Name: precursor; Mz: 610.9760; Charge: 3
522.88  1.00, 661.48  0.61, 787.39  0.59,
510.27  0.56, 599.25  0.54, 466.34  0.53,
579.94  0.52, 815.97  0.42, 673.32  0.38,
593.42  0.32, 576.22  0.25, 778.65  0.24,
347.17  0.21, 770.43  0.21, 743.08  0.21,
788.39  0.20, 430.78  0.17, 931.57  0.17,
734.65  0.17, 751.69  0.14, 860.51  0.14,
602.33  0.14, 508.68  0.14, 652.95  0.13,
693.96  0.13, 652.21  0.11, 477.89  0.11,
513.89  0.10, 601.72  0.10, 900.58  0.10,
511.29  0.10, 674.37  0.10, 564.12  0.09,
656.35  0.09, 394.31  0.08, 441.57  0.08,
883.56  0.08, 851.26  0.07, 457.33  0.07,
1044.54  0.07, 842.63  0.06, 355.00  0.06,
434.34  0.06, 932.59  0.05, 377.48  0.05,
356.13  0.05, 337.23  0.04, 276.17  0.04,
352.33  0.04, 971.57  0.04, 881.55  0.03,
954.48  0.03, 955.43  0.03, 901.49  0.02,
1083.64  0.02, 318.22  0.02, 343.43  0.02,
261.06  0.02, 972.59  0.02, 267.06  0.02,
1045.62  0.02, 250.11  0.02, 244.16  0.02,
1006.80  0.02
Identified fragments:
276.17,y2
347.17,y3
510.27,y4
673.32,y5
337.23,y5(2+)
787.39,y6
394.31,y6(2+)
900.58,y7
971.57,y8
434.34,b3
860.51,b7
430.78,b7(2+)
931.57,b8
466.34,b8(2+)
1044.54,b9
522.88,b9(2+)
579.94,b10(2+)
661.48,b11(2+)
743.08,b12(2+)
778.65,b13(2+)
656.35,y5-NH3
954.48,y8-NH3
261.06,b2-NH3
457.33,b8-H2O(2+)
513.89,b9-H2O(2+)
250.11,a2
511.29,y4 isotope
674.37,y5 isotope
788.39,y6 isotope
901.49,y7 isotope
932.59,b8 isotope
972.59,y8 isotope
1045.62,b9 isotope
Ranked matches:
1. YNRPSIEALNYYATR (high)
PTMs: none
Calculated monoisotopic mass: 1829.9060 Da
Intensity explained: 64%
Cleavages seen: 8 of 14
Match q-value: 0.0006
Protein match: N-acetyltransferase family protein (NWMN_2596, A0A0H3KAT2)
Residues: 17-31
Organism: Staphylococcus aureus
Stretches of unproven order: Y1-R3, P4-E7, T14-R15

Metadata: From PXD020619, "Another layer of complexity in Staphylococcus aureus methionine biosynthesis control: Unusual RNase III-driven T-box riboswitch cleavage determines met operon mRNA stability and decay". The sample was sourced from Staphylococcus aureus subsp. aureus str. Newman. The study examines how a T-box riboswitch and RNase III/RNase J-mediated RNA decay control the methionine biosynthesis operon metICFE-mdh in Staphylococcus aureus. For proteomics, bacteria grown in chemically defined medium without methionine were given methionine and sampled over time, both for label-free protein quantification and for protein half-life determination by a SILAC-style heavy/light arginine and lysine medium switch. Experimental condition: strain: Newman; material: cells; medium: chemically defined medium without methionine; treatment: methionine addition after methionine deprivation; dose: 10 mM methionine. Protease: trypsin. Fragments were measured at unit resolution, so match them within 0.5 m/z.